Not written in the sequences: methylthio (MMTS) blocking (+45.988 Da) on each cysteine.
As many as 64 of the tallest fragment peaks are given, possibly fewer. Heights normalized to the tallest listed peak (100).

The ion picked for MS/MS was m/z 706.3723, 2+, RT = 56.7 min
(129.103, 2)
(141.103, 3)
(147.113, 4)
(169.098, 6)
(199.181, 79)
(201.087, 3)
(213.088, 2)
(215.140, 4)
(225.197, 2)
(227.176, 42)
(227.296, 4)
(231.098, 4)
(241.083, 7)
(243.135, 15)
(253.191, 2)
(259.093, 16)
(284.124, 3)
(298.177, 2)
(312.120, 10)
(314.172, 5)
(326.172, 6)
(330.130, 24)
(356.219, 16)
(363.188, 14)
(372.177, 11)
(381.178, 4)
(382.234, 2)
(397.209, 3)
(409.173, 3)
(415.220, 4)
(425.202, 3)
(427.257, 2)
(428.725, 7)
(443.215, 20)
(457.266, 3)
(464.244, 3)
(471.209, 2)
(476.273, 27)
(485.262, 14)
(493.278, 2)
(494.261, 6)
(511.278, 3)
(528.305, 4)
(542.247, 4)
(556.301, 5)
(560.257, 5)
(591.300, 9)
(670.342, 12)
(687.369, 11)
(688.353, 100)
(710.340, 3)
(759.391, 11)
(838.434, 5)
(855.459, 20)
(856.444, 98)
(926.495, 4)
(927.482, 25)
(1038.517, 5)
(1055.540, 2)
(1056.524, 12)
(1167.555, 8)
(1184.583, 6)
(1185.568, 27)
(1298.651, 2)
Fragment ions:
y1-H2O 129.103
internal AP-CO 141.103
y1 147.113
internal AP 169.098
a2 199.181
internal EA 201.087
internal PN[Deamidated] 213.088
internal IE-CO 215.140
b2 227.176
internal EE-CO 231.098
internal EE-H2O 241.083
internal IE 243.135
internal EE 259.093
internal APN[Deamidated] 284.124
internal EEA-H2O 312.120
internal PN[Deamidated]I 326.172
internal EEA 330.130
b3 356.219
y3 363.188
internal IEE 372.177
internal PAPN[Deamidated] 381.178
internal APN[Deamidated]I 397.209
y8++ 428.725
internal IEEA 443.215
a4 457.266
y9++ 464.244
y4 476.273
b4 485.262
internal PAPN[Deamidated]I 494.261
a5 528.305
internal PN[Deamidated]ISE 542.247
b5 556.301
y5 591.300
y6-H2O 670.342
y6 688.353
y7 759.391
y8-H2O 838.434
y8 856.444
y9 927.482
y10-H2O 1038.517
y10 1056.524
y11-H2O 1167.555
y11 1185.568
y12 1298.651
First choice: IIEEAPAPN[Deamidated]ISEK, near certain
Chemical formula: C62H102N14O23 | Monoisotopic mass: 1410.7242 Da | Mass error: +4.1 ppm | Share of listed intensity explained: 89% | Neutral mass: 1410.730 Da | Stretches of unproven order: S11-E12

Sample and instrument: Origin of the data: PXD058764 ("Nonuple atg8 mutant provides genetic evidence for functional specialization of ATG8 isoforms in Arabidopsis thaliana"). The sample derives from Arabidopsis thaliana. Experimental condition: strain: Col-0; material: seedlings, 7-day-old; extract: streptavidin pull-down of biotinylated proteins, on-bead trypsin digest. The protein sample was treated with trypsin for digestion. Fragment spectra were generated by HCD and measured on Orbitrap Exploris 480.